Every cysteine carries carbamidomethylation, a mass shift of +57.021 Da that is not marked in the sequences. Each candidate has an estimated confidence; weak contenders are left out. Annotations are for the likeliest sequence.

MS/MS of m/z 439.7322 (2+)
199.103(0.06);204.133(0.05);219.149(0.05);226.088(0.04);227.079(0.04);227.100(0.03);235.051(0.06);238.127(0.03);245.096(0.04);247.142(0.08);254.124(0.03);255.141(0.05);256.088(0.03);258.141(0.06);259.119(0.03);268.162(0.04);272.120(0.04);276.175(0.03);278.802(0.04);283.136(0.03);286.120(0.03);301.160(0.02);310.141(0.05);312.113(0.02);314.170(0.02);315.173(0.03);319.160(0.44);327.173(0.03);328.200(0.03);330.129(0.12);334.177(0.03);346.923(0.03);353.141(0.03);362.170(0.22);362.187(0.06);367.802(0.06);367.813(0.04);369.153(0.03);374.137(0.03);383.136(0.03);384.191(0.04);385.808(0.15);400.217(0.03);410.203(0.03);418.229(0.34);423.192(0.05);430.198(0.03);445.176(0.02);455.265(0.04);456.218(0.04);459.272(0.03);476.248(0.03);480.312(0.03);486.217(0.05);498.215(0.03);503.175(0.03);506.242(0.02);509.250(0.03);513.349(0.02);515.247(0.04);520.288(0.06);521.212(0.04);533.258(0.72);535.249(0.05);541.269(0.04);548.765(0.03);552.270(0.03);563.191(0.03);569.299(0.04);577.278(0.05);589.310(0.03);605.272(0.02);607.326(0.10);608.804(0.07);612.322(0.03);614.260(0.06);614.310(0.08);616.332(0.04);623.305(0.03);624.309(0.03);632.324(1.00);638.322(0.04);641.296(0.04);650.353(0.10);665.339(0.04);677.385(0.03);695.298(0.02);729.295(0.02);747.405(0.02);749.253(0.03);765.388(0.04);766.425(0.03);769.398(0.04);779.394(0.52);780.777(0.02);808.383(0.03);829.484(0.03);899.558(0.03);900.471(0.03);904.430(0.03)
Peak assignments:
204.133  y2
219.149  a2
247.142  b2
314.170  int(VDV)
319.160  y3
328.200  b3-H2O
330.129  int(DVD)
362.170  int(FVD)
400.217  y4-H2O
418.229  y4
515.247  y5-H2O
533.258  y5
614.310  y6-H2O
632.324  y6
779.394  y7
Best candidate: VFVDVDGK
Reliability: 0.99
Elemental formula: C40H63N9O13 | Error: -5.3 ppm | Intensity explained: 53% | Cleavages seen: 6 of 7 | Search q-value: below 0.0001 | Observed mass: 877.450 Da

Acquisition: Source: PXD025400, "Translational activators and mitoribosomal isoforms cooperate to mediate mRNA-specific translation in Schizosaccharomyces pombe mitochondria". The sample was sourced from Schizosaccharomyces pombe 927. Sample details: material: mitochondria; extract: anti-cMyc immunoprecipitate. Digestion was done with trypsin. For these measurements the instrument was timsTOF Pro.